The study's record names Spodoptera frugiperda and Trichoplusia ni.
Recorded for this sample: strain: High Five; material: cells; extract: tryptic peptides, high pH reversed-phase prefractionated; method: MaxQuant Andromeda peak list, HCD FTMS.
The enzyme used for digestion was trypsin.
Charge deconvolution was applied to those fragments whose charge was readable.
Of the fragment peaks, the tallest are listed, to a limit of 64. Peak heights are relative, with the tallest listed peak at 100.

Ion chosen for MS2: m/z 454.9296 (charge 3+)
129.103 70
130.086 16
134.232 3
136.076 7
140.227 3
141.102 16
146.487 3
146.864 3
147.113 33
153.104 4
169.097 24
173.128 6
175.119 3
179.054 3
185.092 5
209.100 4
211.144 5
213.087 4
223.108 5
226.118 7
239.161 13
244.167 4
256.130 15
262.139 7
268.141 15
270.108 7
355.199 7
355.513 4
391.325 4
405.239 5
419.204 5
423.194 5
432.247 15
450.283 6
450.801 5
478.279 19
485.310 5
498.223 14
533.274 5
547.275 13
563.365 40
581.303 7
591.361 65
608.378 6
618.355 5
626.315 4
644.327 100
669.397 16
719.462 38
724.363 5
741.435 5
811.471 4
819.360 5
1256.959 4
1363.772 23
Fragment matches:
644.327	y6
129.103	y1-H2O
591.361	b5
563.365	a5
719.462	b6
147.113	y1
478.279	b4
130.086	y1-NH3
268.141	b2
432.247	y4
498.223	int(PDGLD)
547.275	y5
262.139	y2
270.108	int(PDG)
450.283	a4
211.144	int(PL)
185.092	int(PD-CO)
626.315	y6-H2O
213.087	int(PD)
Shortlist:
1. [-17.0265]-QRPLLKPDGLDK: very strong
Formula: C61H103N17O18
Theoretical neutral mass: 1361.7667 Da
Intensity explained: 66%
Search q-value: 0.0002
Taxon: Trichoplusia ni
Measured neutral mass: 1361.767 Da
Order not fixed by the main ion series: Q1-R2, P3-L4, G9-L10